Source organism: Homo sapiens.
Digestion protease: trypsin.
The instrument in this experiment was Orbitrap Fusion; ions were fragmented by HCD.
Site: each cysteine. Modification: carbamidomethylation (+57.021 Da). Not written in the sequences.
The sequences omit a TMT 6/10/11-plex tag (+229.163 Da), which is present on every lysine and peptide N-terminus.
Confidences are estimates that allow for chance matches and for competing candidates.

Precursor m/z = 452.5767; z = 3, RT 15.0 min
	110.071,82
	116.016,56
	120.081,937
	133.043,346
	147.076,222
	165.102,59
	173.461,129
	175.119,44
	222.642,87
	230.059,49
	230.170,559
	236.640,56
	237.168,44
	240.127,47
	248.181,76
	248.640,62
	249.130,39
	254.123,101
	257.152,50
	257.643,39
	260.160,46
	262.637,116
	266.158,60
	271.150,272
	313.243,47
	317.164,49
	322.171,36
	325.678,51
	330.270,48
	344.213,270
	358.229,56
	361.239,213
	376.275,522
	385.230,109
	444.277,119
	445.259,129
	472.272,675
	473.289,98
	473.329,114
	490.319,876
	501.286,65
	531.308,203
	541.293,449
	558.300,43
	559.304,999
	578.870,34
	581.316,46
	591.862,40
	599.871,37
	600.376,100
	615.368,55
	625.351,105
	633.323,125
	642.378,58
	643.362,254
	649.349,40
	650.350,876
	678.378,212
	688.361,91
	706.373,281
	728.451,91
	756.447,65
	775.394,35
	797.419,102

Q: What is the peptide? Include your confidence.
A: {"NQSFCNK": "near certain"}

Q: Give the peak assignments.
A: 120.081 is immonium F | 133.043 is immonium C(cam) | 230.170 is cleaved tag | 317.164 is y(3)-NH3++ | 325.678 is y(3)++ | 344.213 is b(1) | 376.275 is y(1) | 444.277 is a(2) | 472.272 is b(2) | 473.289 is y(2)-NH3 | 490.319 is y(2) | 531.308 is a(3) | 541.293 is b(3)-H2O | 559.304 is b(3) | 633.323 is y(3)-NH3 | 650.350 is y(3) | 678.378 is a(4) | 688.361 is b(4)-H2O | 706.373 is b(4) | 797.419 is y(4)

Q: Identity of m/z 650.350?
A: The signal at m/z 650.350 corresponds to y(3), namely the last 3 residues (CNK), charge 1+.

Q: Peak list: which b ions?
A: b1, b2, b3 and b4.

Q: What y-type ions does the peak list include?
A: y1, y2, y3 and y4.